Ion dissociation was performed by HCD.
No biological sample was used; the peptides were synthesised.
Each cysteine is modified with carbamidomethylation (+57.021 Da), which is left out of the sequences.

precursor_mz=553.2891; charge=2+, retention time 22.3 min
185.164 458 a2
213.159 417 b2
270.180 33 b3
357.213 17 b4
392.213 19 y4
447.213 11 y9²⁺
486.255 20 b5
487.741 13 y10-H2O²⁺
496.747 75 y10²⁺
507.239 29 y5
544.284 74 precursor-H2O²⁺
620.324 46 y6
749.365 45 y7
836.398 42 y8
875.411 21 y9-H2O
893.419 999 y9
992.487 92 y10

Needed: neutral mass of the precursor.
Mass (neutral) 1104.564 Da, computed as (m/z − 1.00728) × 2.

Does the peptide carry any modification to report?
No modification to report.

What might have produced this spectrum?
IVGSEIDSTGK - very strong, 99%

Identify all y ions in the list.
y4, y5, y6, y7, y8, y9 and y10.